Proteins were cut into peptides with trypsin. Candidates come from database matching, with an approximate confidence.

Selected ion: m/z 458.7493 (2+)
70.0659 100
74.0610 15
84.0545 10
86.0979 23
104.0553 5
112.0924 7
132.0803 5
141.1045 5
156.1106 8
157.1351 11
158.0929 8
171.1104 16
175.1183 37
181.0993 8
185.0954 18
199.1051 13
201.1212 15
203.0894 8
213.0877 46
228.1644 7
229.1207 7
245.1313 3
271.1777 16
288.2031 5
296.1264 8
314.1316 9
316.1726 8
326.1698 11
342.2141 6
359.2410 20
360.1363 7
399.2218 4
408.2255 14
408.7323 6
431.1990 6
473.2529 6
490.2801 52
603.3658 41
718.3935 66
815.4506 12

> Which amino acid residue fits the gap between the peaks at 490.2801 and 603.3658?
A gap of 113.0857 fits leucine or isoleucine (L/I), residue mass 113.0841.

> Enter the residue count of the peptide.
8 residues in total.

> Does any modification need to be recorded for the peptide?
No, nothing to report.

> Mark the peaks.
{"y1": 175.12, "y2": 288.20, "y3": 359.24, "y4": 490.28, "y5": 603.37, "y6": 718.39, "y7": 815.45, "y7²⁺": 408.23, "b2": 199.11, "b3": 314.13, "y1-NH3": 158.09, "y2-NH3": 271.18, "y3-NH3": 342.21, "y4-NH3": 473.25, "y7-H2O²⁺": 399.22, "b2-H2O": 181.10, "b3-H2O": 296.13, "a1": 74.06, "a2": 171.11, "internal PD-CO": 185.10, "internal DI-CO": 201.12, "internal PD": 213.09, "internal DI": 229.12, "internal IM": 245.13, "internal IMA": 316.17, "internal PDI": 326.17, "internal DIMA": 431.20, "immonium P": 70.07, "immonium L/I": 86.10, "immonium M": 104.06, "y7²⁺ isotope": 408.73}

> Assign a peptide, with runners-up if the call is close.
TPDIMALR
Confidence in the match: 0.99

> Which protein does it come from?
Cytochrome c oxidase subunit 4 (412396, A0A7M7LQ69), residues 64 to 71.

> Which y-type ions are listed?
y1, y2, y3, y4, y5, y6 and y7.

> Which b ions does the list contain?
b2 and b3.

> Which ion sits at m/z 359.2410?
m/z 359.2410 is y3: the last 3 residues (ALR), charge 1+.